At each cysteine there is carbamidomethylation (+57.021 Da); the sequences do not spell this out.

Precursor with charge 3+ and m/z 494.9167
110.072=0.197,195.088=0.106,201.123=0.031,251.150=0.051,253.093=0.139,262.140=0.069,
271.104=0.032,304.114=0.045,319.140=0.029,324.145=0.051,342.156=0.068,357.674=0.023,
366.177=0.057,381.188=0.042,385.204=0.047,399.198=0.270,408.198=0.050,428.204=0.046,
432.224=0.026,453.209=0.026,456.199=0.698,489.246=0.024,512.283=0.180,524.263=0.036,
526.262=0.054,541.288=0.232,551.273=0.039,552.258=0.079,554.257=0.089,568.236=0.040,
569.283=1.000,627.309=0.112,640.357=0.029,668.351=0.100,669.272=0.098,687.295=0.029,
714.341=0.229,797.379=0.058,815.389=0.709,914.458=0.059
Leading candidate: HGFNLVTSDIHN[+0.9840]K
P(correct): 99%
Lower-ranked matches: none close
PTMs: deamidation on N12
Formula: C65H99N19O21
Explained intensity: 92%
From protein: Uronyl 2-sulfotransferase (UST, Q9Y2C2)
Protein's organism: Homo sapiens
Measured neutral mass: 1481.728 Da
Order not shown by the fragments: H1-G2, N12-K13
Matched peaks:
| m/z | ion |
|---|---|
| 110.072 | imm. H |
| 195.088 | b2 |
| 201.123 | internal VT |
| 251.150 | internal IH |
| 253.093 | internal HN[+0.9840] |
| 262.140 | y2 |
| 304.114 | internal TSD |
| 319.140 | internal GFN |
| 324.145 | b3-18 |
| 342.156 | b3 |
| 357.674 | y6^2 |
| 366.177 | internal DIH |
| 381.188 | y3-18 |
| 385.204 | b7^2 |
| 399.198 | y3 |
| 408.198 | y7^2 |
| 428.204 | a4 |
| 432.224 | internal GFNL |
| 453.209 | internal SDIH |
| 456.199 | b4 |
| 512.283 | y4 |
| 541.288 | a5 |
| 551.273 | b5-18 |
| 552.258 | b5-17 |
| 569.283 | b5 |
| 627.309 | y5 |
| 640.357 | a6 |
| 668.351 | b6 |
| 714.341 | y6 |
| 797.379 | y7-18 |
| 815.389 | y7 |
| 914.458 | y8 |

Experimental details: Species: Homo sapiens. Proteins were digested with trypsin. Fragmentation technique: HCD.